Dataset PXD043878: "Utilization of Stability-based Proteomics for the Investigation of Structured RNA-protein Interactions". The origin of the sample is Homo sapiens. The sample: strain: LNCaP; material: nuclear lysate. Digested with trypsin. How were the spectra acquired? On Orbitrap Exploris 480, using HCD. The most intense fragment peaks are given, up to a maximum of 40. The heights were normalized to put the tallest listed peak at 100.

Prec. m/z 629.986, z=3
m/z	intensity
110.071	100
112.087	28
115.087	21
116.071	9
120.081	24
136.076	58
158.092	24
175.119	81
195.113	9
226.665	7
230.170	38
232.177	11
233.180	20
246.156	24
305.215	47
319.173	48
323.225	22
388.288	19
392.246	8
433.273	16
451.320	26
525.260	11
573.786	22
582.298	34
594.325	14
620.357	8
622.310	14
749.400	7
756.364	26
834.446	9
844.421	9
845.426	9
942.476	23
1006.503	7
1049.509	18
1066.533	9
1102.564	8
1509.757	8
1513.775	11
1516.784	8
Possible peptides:
* [TMTpro]-TMGYSVTAPEDTRR | 60%
Neutral mass: 1886.936 Da
Marked peaks: 112.087 [R-NH3 immonium], 136.076 [Y immonium], 158.092 [y1-NH3], 175.119 [y1], 305.215 [intact tag], 594.325 [b3], 756.364 [y6-NH3], 844.421 [b5], 845.426 [b5 13C]